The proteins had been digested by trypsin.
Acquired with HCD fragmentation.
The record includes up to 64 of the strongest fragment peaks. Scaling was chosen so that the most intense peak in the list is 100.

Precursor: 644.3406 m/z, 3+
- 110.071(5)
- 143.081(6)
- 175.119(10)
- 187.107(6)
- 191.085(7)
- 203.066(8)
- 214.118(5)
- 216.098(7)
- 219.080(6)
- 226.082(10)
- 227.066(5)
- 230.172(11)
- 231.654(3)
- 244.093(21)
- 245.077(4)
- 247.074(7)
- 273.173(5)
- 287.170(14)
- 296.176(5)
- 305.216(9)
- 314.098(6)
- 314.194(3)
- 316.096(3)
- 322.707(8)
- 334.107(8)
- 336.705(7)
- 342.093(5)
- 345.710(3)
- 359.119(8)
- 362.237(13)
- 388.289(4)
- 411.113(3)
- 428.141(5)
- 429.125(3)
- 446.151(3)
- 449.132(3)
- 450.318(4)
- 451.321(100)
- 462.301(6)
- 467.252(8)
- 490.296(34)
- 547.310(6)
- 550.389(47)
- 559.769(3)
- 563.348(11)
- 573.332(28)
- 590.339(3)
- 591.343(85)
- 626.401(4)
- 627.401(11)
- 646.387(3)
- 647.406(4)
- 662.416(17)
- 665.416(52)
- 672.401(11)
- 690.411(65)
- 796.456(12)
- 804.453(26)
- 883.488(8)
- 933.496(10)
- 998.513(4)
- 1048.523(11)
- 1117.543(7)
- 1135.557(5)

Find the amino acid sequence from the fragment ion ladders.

Precursor at m/z 644.3406 and 3+, hence neutral mass 1930.000 Da.

y series, reading in from the C-terminus, initial value water plus a proton (19.018):
y1 451.321: +432.303 = K(+304.21)
y2 550.389: +99.068 = V
y3 665.416: +115.027 = D
y4 796.456: +131.040 = M
y5 883.488: +87.032 = S
y6 998.513: +115.025 = D
The whole peptide (MH+) lies 932.49 above the last y ion, matching a gap (residues unknown)

Starting from a proton (1.007), the b series reads from the N-terminus:
b1 362.237: +361.230 = G with the terminal +304.21
b2 490.296: +128.059 = Q
b3 591.343: +101.047 = T
b4 690.411: +99.068 = V
b5 804.453: +114.042 = N
b6 933.496: +129.043 = E
b7 1048.523: +115.027 = D
b8 1135.557: +87.034 = S

Result: (+304.21)-GQTVNEDSMDVK(+304.21), 1929.996 Da (calculated).

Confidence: 99%
Peak annotations: y1 (451.321); b3 (591.343); b4 (690.411); y3 (665.416); y2 (550.389); b2 (490.296); b3-H2O (573.332); b5 (804.453); int. NE (244.093); a4 (662.416); b1 (362.237); y4 (796.456); b4-H2O (672.401); b7 (1048.523); a3 (563.348); int. NE-H2O (226.082); b6 (933.496); tag ion (305.216); y5 (883.488); int. NED (359.119); int. DSM (334.107); int. DS (203.066); int. NE-CO (216.098); b8-H2O (1117.543); int. SM-CO (191.085); int. MD (247.074); a2 (462.301); int. SM (219.080); b8 (1135.557); int. VN (214.118); int. ED-H2O (227.066); y3-H2O (647.406); y6 (998.513); int. ED (245.077); int. NEDS (446.151); int. DSMD (449.132); int. DSM-H2O (316.096)